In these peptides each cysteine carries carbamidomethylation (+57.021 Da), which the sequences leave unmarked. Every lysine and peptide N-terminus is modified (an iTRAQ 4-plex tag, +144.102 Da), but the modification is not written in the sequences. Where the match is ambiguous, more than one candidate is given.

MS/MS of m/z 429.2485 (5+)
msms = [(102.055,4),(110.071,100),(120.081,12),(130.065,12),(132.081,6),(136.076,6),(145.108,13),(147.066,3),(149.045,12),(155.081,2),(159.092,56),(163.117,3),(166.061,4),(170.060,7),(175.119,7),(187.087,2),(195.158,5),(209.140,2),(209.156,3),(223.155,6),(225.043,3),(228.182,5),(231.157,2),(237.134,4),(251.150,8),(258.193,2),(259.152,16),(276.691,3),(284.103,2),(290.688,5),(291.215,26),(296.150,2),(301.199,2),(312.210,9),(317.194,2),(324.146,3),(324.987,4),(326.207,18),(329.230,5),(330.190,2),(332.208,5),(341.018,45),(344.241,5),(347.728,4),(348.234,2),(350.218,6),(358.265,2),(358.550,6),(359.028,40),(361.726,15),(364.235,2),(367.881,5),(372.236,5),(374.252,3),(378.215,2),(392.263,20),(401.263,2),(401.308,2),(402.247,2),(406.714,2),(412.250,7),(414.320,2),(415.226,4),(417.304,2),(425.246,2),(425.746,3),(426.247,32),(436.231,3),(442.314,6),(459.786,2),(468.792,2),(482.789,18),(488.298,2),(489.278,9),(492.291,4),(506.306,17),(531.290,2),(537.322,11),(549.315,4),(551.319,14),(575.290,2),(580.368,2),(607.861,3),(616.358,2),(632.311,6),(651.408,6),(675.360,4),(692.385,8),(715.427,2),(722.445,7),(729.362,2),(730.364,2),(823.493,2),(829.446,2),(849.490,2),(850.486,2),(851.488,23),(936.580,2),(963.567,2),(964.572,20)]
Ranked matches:
1. KYAAELHLVHWNTK	very high, 99%
Bond coverage: 13 of 13
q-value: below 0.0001
Neutral mass: 2141.206 Da
Labelled peaks: 110.071 [Imm-H]; 159.092 [Imm-W]; 426.247 [b5^2+]; 291.215 [y1]; 851.488 [b5]; 964.572 [b6]; 392.263 [y2]; 482.789 [b6^2+]; 326.207 [b3^2+]; 506.306 [y3]; 361.726 [b4^2+]; 551.319 [b7^2+]; 145.108 [whole tag]; 489.278 [y3-NH3]; 251.150 [LH internal]; 692.385 [y4]; 722.445 [b4]; 651.408 [b3]; 136.076 [Imm-Y]; 350.218 [HLV internal]; 223.155 [LH-CO internal]; 367.881 [b7^3+]; 290.688 [b2^2+]; 415.226 [y5^2+]; 237.134 [VH internal]; 102.055 [Imm-E]; 675.360 [y4-NH3]; 374.252 [y2-H2O]; 607.861 [b8^2+]; 209.156 [b1^2+]; 324.146 [HW internal]; 829.446 [y5]; 296.150 [HW-CO internal]; 488.298 [y3-H2O]; 823.493 [a5]; 209.140 [VH-CO internal]; 936.580 [a6]; 364.235 [LHL internal]; 580.368 [b2]; 406.714 [y5-NH3^2+]; 417.304 [b1]

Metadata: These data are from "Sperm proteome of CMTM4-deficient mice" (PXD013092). Material from Mus musculus was analysed. Sample details: material: sperm; itraq mix: Cmtm4 knockout and wild type. Cleavage enzyme: trypsin. The instrument in this experiment was Q Exactive.